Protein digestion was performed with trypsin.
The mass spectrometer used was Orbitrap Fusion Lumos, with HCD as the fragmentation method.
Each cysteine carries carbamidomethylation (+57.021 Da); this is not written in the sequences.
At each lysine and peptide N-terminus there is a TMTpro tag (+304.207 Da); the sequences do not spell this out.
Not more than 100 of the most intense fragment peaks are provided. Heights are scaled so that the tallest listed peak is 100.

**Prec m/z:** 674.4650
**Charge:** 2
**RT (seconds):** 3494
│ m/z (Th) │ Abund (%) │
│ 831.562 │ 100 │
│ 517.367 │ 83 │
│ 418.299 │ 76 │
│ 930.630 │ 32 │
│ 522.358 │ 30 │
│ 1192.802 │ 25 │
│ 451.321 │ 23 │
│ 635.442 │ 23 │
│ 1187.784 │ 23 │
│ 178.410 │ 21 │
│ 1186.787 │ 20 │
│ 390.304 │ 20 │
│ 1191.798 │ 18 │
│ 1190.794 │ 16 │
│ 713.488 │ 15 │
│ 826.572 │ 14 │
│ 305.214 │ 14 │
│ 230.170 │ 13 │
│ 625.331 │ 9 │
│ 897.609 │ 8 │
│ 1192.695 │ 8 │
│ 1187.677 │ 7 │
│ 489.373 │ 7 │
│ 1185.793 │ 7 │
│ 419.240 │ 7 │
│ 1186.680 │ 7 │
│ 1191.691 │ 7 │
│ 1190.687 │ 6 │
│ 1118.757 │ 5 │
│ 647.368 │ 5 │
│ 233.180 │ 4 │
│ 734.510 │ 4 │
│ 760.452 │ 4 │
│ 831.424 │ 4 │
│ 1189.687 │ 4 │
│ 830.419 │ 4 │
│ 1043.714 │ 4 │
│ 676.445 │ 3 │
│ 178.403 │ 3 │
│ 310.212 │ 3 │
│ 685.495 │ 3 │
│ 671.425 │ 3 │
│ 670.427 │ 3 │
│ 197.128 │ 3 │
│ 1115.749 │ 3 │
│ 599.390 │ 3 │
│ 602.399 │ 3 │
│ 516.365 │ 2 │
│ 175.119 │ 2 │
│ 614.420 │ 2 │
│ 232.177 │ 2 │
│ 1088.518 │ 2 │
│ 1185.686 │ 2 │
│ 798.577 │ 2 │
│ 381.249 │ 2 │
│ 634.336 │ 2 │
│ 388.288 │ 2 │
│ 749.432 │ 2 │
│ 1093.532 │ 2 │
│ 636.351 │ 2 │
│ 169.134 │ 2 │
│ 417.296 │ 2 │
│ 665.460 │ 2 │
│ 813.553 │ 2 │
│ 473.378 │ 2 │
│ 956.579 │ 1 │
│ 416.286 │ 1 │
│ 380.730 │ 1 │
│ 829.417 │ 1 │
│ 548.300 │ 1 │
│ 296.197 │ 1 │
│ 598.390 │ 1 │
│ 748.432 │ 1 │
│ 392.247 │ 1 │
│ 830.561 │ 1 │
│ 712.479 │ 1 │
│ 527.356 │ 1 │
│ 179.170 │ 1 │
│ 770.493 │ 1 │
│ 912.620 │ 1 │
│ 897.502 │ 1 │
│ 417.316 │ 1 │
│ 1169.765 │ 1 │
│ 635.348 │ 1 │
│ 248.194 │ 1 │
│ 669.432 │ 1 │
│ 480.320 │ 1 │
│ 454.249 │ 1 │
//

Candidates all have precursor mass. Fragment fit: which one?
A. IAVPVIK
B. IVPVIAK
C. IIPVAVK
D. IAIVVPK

The peptide is IVPVIAK (B). b and y ions that find a matching peak: 4 for A, 13 for B, 4 for C and 4 for D.

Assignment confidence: 99%
Fragment ions: 169.134: internal VP-CO | 197.128: internal VP | 296.197: internal VPV | 305.214: intact tag | 310.212: internal PVI | 381.249: internal PVIA | 390.304: a1 | 416.286: y5²⁺ | 418.299: b1 | 451.321: y1 | 489.373: a2 | 517.367: b2 | 522.358: y2 | 614.420: b3 | 635.442: y3 | 665.460: p-H2O²⁺ | 685.495: a4 | 713.488: b4 | 734.510: y4 | 798.577: a5 | 826.572: b5 | 831.562: y5 | 897.609: b6 | 930.630: y6